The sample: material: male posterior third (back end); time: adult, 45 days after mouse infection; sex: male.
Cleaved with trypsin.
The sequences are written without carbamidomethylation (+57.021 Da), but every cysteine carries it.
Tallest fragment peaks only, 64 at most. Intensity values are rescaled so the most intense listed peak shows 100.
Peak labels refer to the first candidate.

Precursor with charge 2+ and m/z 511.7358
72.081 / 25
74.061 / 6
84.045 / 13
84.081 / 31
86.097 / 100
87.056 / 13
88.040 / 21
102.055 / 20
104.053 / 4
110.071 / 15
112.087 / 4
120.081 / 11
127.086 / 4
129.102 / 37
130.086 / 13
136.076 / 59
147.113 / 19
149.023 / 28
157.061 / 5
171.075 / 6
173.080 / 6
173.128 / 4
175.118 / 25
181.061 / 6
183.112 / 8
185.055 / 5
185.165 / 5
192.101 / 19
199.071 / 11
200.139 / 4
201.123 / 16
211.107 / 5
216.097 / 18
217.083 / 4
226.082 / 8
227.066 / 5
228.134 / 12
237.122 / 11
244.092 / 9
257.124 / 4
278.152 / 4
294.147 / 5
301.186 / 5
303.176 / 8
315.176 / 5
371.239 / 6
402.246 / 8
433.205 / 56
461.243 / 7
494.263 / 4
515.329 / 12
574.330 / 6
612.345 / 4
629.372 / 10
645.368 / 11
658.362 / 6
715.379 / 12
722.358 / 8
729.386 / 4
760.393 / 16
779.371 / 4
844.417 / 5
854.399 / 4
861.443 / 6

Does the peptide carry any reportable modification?
Yes, the peptide carries oxidation on M8.

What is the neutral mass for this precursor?
Taking the proton mass 1.00728 off the m/z and then multiplying by 2 gives 1021.457 Da.

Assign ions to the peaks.
y_1 +K = 147.113, y_2 +M(ox) = 294.147, y_4 +SL = 494.263, y_6 +PM = 722.358, y_7 +G = 779.371, b_2 +NE = 244.092, y_1-H2O = 129.102, y_1-NH3 = 130.086, y_6-CH4SO = 658.362, y_7-CH4SO = 715.379, y_8-CH4SO = 844.417, b_2-H2O = 226.082, b_2-NH3 = 227.066, a_1 = 87.056, a_2 = 216.097, immonium E-H2O = 84.045, immonium K-NH3 = 84.081, immonium L/I = 86.097, immonium E = 102.055, immonium M = 104.053

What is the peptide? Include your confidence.
NEGPMSLM(ox)K, probability 90% / NEGPM(ox)SLMK, probability 10%

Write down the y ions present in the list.
y1, y2, y4, y6 and y7.

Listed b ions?
b2.